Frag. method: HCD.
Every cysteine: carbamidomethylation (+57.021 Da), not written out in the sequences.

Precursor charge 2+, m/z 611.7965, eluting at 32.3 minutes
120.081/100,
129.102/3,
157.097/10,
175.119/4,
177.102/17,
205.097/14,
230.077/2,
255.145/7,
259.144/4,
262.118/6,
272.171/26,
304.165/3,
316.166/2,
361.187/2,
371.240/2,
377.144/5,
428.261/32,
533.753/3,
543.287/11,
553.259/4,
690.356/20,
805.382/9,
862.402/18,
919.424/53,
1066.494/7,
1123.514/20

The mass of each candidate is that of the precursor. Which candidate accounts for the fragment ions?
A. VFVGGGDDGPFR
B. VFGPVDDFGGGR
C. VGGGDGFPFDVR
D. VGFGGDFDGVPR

Answer: D

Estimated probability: 99%
Peak labels: 120.081 -> F immonium | 129.102 -> a2 | 157.097 -> b2 | 175.119 -> y1 | 177.102 -> int(GF-CO) | 205.097 -> int(GF) | 230.077 -> int(GGD) | 255.145 -> y2-NH3 | 262.118 -> int(GFG) | 272.171 -> y2 | 304.165 -> b3 | 361.187 -> b4 | 371.240 -> y3 | 377.144 -> int(FGGD) | 428.261 -> y4 | 533.753 -> y10++ | 543.287 -> y5 | 553.259 -> y11-H2O++ | 690.356 -> y6 | 805.382 -> y7 | 862.402 -> y8 | 919.424 -> y9 | 1066.494 -> y10 | 1123.514 -> y11